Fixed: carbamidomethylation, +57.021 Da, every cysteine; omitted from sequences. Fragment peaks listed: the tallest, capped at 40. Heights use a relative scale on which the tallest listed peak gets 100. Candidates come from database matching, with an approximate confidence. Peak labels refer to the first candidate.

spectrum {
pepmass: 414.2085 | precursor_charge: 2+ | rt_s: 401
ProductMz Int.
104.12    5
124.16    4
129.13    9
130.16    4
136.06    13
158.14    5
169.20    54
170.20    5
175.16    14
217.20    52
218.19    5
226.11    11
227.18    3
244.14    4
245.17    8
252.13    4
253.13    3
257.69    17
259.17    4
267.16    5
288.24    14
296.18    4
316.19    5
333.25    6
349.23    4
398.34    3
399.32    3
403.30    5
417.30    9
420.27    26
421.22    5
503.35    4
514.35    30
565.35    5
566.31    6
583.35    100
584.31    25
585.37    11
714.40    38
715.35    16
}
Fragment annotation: 175.16 y1; 333.25 y3; 420.27 y4; 583.35 y5; 714.40 y6; 245.17 b2; 158.14 y1-NH3; 259.17 y2-NH3; 316.19 y3-NH3; 403.30 y4-NH3; 565.35 y5-H2O; 566.31 y5-NH3; 217.20 a2; 104.12 imm. M; 136.06 imm. Y; 421.22 y4 isotope; 584.31 y5 isotope; 715.35 y6 isotope
Top hit: IMYSGTR, probability 99%
PTMs: none
Monoisotopic mass: 826.4007 Da
Intensity explained: 62%
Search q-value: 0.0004
Taxon: Nitrosopumilus maritimus

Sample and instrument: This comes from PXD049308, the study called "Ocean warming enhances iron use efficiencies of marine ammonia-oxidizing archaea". The biological source of the sample is Nitrosopumilus maritimus SCM1. Sample details: strain: SCM1; material: whole cells; medium: trace metal clean medium with 1 mM ammonia. Digestion of the proteins employed trypsin. Source instrument: Orbitrap Fusion. Fragment tolerance: 0.5 m/z.